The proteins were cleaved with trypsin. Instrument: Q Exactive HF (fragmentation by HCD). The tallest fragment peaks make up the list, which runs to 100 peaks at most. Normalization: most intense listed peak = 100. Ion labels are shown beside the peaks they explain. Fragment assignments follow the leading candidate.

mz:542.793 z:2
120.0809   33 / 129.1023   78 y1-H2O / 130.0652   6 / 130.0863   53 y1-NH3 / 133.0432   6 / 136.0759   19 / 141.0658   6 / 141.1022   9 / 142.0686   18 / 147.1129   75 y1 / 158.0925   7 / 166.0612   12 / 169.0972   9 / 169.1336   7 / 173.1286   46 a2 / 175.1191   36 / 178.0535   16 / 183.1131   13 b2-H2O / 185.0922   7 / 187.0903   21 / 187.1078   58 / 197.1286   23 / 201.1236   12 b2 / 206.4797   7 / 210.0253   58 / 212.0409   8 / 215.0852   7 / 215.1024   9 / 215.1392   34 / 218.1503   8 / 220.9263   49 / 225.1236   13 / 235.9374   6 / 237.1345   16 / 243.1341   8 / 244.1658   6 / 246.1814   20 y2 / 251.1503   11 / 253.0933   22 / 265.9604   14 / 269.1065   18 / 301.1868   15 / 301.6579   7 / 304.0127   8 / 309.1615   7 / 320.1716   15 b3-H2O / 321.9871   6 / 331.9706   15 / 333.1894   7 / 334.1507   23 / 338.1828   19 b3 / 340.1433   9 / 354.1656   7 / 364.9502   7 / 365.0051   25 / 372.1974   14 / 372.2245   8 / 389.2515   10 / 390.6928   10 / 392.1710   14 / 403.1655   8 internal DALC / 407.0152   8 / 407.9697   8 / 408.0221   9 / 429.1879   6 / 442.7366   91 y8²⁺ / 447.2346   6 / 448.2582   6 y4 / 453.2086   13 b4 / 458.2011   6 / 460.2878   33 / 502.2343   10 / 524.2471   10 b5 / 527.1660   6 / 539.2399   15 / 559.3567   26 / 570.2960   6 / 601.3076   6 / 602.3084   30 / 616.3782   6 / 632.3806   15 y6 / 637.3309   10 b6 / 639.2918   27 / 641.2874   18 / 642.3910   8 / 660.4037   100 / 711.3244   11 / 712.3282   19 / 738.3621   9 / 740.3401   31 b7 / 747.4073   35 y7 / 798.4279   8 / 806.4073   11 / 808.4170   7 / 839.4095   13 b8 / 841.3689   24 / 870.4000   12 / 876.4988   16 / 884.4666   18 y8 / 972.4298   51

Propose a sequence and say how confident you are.
SLHDALCVVK (0.99)

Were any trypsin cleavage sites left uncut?
No.

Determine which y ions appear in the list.
y1, y2, y4, y6, y7 and y8.

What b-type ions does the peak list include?
b2, b3, b4, b5, b6, b7 and b8.

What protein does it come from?
T-complex protein 1 subunit alpha (TCP1, P17987), residues 391 to 400.